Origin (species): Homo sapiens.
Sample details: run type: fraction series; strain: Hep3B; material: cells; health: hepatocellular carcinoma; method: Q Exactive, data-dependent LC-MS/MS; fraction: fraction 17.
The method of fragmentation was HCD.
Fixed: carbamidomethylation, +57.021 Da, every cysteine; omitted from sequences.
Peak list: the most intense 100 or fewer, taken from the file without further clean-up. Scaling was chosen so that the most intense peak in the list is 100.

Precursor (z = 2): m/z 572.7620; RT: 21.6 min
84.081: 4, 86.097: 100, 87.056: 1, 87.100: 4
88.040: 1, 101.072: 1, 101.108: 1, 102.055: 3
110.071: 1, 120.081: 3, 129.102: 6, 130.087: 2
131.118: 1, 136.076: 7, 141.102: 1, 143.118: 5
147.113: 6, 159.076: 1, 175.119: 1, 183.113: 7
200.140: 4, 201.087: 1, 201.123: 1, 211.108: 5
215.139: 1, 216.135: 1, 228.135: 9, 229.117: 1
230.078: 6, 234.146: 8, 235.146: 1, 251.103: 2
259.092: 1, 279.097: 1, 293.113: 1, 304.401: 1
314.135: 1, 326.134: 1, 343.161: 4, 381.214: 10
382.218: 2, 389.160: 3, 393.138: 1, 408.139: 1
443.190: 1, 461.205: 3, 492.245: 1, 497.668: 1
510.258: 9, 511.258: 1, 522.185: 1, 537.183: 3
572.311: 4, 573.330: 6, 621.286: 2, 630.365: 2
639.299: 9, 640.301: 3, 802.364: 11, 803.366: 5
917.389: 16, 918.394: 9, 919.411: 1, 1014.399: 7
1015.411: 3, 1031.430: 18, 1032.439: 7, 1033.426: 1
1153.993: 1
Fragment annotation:
147.113 y1
234.146 y2
381.214 y3
510.258 y4
639.299 y5
802.364 y6
917.389 y7
1031.430 y8
228.135 b2
343.161 b3
129.102 y1-H2O
130.087 y1-NH3
216.135 y2-H2O
492.245 y4-H2O
621.286 y5-H2O
1014.399 y8-NH3
211.108 b2-NH3
326.134 b3-NH3
200.140 a2
230.078 internal ND
251.103 internal DY-CO
259.092 internal EE
279.097 internal DY
293.113 internal YE
393.138 internal NDY
408.139 internal DYE
522.185 internal NDYE
537.183 internal DYEE
84.081 imm(K-NH3)
86.097 imm(L/I)
87.056 imm(N)
88.040 imm(D)
101.108 imm(K)
102.055 imm(E)
120.081 imm(F)
136.076 imm(Y)
87.100 imm(L/I) 13C
382.218 y3 13C
511.258 y4 13C
640.301 y5 13C
803.366 y6 13C
918.394 y7 13C
1015.411 y8-NH3 13C
1032.439 y8 13C
Candidate: INDYEEFSK
Probability correct: 99%
Elemental formula: C51H73N11O19 | Monoisotopic mass: 1143.5084 Da | Error: +0.9 ppm | Cleavages seen: 8 of 8 | Protein match: Caspase-8 (CASP8, Q14790) | Neutral mass: 1143.509 Da